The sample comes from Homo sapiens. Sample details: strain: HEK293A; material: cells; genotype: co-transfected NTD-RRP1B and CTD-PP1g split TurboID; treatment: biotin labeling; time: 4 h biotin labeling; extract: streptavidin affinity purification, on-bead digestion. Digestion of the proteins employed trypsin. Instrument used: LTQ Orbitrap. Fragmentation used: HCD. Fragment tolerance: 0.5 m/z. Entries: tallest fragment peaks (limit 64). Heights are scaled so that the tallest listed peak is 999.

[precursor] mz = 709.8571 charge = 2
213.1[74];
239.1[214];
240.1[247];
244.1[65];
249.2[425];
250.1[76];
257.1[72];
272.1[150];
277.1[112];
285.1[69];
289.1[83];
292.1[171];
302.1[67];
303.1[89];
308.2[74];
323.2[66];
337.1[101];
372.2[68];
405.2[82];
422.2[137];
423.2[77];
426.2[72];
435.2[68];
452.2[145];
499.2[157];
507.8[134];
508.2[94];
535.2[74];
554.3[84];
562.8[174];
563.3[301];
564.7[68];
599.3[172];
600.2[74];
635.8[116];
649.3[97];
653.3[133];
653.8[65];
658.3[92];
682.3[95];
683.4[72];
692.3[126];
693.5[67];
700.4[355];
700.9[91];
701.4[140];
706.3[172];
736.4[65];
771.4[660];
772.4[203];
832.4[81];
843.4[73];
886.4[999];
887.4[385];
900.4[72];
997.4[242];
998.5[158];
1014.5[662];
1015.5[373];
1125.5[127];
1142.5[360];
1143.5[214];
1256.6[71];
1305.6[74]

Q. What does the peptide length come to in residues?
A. 11 residues long.

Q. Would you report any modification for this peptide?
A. None to report.

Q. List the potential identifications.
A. IYQKDATFYNR [0.99]

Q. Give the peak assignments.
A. 289.1: y2, 452.2: y3, 599.3: y4, 700.4: y5, 771.4: y6, 886.4: y7, 1014.5: y8, 507.8: y8++, 1142.5: y9, 1305.6: y10, 653.3: y10++, 277.1: b2, 405.2: b3, 272.1: y2-NH3, 435.2: y3-NH3, 682.3: y5-H2O, 997.4: y8-NH3, 1125.5: y9-NH3, 562.8: y9-H2O++, 249.2: a2, 700.9: p-H2O++, 600.2: y4 isotope, 772.4: y6 isotope, 887.4: y7 isotope, 998.5: y8-NH3 isotope, 1015.5: y8 isotope, 1143.5: y9 isotope

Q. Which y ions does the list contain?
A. y2, y3, y4, y5, y6, y7, y8, y9 and y10.

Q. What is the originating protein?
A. Protein KRI1 homolog (KRI1, Q8N9T8), residues 80 to 90.

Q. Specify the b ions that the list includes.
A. b2 and b3.

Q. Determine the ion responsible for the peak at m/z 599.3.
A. mz=599.3; ion=y4; description=the last 4 residues (FYNR), charge 1+